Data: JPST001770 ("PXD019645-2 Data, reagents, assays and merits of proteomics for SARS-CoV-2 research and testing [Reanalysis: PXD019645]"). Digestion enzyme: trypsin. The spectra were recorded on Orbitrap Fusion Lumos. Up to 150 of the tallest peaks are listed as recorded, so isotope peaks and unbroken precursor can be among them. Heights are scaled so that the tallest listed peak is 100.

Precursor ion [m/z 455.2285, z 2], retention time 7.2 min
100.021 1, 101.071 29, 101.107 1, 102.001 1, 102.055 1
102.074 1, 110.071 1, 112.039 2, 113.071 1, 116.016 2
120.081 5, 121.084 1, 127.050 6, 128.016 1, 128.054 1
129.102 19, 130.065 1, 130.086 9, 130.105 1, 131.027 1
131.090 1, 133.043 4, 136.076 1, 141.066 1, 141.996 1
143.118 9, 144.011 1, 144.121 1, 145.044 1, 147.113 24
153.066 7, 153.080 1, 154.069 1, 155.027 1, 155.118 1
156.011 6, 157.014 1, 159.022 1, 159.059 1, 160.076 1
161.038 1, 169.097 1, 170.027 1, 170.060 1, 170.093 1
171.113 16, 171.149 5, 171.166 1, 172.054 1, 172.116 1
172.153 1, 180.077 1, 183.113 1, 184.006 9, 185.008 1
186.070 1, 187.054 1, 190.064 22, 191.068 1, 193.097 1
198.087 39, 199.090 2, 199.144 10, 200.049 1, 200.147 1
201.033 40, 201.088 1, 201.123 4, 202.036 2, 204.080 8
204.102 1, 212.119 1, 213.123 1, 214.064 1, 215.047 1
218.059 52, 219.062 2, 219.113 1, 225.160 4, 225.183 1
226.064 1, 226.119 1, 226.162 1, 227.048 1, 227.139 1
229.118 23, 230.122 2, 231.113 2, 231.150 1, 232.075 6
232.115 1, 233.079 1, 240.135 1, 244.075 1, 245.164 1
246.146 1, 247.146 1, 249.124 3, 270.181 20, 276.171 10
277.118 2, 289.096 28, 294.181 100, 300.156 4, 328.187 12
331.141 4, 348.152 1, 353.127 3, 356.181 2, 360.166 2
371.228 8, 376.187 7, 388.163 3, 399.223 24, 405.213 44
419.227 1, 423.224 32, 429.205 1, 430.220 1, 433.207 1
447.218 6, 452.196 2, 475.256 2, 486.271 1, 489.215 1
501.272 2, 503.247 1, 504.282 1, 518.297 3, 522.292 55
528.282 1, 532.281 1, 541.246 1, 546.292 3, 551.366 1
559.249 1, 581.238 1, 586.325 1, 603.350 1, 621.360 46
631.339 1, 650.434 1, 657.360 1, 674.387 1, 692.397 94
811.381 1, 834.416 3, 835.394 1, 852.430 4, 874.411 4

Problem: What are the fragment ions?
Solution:
  101.107 immonium K
  102.055 immonium E
  120.081 immonium F
  121.084 immonium F isotope
  129.102 y(1)-H2O
  130.086 y(1)-NH3
  130.105 y(1)-H2O isotope
  131.090 y(1)-NH3 isotope
  133.043 immonium C(cam)
  143.118 internal AV-CO
  144.121 internal AV-CO isotope
  147.113 y(1)
  171.113 internal AV
  171.149 internal VV-CO
  190.064 a(2)
  191.068 a(2) isotope
  199.144 internal VV
  200.049 b(2)-H2O
  200.147 internal VV isotope
  201.123 internal VE-CO
  204.080 internal C[+57.0215]A-CO
  218.059 b(2)
  219.062 b(2) isotope
  229.118 internal VE
  230.122 internal VE isotope
  232.075 internal C[+57.0215]A
  233.079 internal C[+57.0215]A isotope
  249.124 internal EF-CO
  270.181 internal AVV
  276.171 y(2)-H2O
  277.118 internal EF
  289.096 b(3)
  294.181 y(2)
  328.187 internal VVE
  331.141 internal C[+57.0215]AV
  376.187 internal VEF
  388.163 b(4)
  399.223 internal AVVE
  405.213 y(3)-H2O
  423.224 y(3)
  475.256 internal VVEF
  504.282 y(4)-H2O
  522.292 y(4)
  603.350 y(5)-H2O
  621.360 y(5)
  674.387 y(6)-H2O
  692.397 y(6)
  834.416 y(7)-H2O
  835.394 y(7)-NH3
  852.430 y(7)

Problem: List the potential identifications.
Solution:
* GC[+57.0215]AVVEFK	0.99

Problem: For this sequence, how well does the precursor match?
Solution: The mass error is -0.2 ppm, as the calculated m/z is 455.2286.

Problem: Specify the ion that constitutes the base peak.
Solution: Identity of m/z 294.181: y(2) - the last 2 residues (FK), charge 1+.

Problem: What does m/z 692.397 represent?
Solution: You are looking at y(6) at m/z 692.397, which corresponds to the last 6 residues (AVVEFK), charge 1+.